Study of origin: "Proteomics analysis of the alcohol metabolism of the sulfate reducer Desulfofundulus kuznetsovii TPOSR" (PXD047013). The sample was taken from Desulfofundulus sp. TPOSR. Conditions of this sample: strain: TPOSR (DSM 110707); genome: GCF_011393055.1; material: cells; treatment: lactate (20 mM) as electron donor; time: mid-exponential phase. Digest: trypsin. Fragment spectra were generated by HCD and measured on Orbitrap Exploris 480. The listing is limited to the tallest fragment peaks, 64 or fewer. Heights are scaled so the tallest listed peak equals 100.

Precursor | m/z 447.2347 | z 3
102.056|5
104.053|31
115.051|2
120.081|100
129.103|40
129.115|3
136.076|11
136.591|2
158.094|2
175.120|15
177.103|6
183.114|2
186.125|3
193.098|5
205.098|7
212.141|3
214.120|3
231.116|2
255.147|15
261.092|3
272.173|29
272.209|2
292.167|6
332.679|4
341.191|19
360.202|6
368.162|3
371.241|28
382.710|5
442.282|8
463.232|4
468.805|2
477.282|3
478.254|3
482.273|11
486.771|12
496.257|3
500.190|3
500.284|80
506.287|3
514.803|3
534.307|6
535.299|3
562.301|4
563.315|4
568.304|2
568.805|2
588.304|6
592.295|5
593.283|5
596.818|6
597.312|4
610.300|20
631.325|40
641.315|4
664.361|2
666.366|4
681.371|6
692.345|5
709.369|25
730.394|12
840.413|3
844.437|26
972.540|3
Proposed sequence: FGYKNVMEVPR
Chance of being right: 99%
Alternative assignments: n/a
Mods: none; Elemental formula: C61H94N16O16S; Precursor error: +5.1 ppm; Matched intensity: 79%; Source protein: Large ribosomal subunit protein uL5 (rplE, A0A1M6G908)
Explained peaks: 120.081 F immonium, 500.284 y4, 631.325 y5, 104.053 M immonium, 272.173 y2, 371.241 y3, 844.437 y7, 709.369 b6, 610.300 b5, 255.147 y2-NH3, 175.120 y1, 730.394 y6, 486.771 y8 2+, 136.076 Y immonium, 482.273 y4-H2O, 205.098 b2, 292.167 int. YK, 596.818 y10 2+, 177.103 a2, 588.304 y10-NH3 2+, 681.371 a6, 102.056 E immonium, 692.345 b6-NH3, 592.295 b5-H2O, 463.232 int. GYKN, 496.257 b4, 186.125 y3 2+, 214.120 int. NV, 261.092 int. ME, 840.413 b7, 368.162 b3, 972.540 y8, 129.115 R immonium, 568.805 y9 2+ isotope, 136.591 y2 2+, 231.116 int. VM, 568.304 y9 2+, 158.094 y1-NH3